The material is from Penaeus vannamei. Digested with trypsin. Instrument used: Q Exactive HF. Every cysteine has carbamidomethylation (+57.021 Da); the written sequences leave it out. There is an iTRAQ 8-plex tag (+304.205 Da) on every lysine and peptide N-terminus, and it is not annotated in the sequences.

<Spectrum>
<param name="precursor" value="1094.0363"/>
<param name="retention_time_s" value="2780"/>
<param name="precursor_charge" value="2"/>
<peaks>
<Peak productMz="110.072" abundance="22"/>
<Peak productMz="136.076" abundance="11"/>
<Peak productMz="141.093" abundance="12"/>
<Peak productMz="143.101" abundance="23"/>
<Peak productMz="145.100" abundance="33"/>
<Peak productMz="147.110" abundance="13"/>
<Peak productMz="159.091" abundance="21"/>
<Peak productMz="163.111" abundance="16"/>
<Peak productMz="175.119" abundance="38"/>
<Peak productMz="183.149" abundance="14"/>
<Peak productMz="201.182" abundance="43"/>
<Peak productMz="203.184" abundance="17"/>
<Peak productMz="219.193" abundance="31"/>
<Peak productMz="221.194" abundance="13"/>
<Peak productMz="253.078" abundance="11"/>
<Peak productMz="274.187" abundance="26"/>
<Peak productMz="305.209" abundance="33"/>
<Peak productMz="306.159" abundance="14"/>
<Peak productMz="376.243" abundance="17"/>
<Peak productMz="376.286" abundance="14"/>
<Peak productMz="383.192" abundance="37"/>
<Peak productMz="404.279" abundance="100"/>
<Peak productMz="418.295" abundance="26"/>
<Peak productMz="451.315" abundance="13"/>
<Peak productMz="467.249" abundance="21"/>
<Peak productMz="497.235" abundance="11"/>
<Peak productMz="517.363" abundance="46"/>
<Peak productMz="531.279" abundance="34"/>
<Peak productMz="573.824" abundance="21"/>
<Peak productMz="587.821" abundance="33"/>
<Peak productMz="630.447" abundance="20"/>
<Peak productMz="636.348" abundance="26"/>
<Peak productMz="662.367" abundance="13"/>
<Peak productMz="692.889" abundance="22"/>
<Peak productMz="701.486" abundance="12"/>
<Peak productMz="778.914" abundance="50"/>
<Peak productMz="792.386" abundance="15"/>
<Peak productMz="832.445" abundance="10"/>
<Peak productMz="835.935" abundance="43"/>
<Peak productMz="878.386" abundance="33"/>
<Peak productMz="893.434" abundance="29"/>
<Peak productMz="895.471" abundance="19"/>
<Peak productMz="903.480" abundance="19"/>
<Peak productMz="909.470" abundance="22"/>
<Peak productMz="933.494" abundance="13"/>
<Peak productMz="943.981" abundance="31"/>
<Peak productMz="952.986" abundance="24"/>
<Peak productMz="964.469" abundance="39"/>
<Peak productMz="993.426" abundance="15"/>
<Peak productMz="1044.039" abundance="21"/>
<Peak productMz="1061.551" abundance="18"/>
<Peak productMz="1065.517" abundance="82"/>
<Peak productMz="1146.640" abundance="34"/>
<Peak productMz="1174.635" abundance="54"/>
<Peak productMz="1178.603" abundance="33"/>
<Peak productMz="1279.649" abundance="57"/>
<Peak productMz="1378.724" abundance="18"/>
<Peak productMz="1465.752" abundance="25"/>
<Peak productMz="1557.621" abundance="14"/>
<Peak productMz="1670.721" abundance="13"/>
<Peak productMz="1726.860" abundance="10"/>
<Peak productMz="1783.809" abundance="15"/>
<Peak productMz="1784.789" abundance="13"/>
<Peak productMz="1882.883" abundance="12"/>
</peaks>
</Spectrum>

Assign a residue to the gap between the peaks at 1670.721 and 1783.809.
Difference 113.088, in line with leucine or isoleucine (L/I) (residue mass 113.084).

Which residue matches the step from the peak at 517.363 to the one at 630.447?
The separation is 113.084, consistent with leucine or isoleucine (L/I) at residue mass 113.084.

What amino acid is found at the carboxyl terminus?
Arginine, written R.

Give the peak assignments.
136.076 imm. Y
175.119 y1
306.159 y2
376.286 a1
404.279 b1
517.363 b2
630.447 b3
701.486 b4
878.386 y8
993.426 y9
1557.621 y14
1670.721 y15
1783.809 y16

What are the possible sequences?
  VIIATYNDDTGPMGEMR, confident, 99%

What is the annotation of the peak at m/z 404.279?
m/z 404.279: b1, the first residue (V), charge 1+.

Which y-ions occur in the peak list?
y1, y2, y8, y9, y14, y15 and y16.

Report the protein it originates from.
Elongation factor 2 (C7M84_017234, A0A423SKS4), residues 193 to 209; it is shared, with other genes numbering 2.

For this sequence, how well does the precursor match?
Calculated m/z: 1094.0400; error: -3.4 ppm.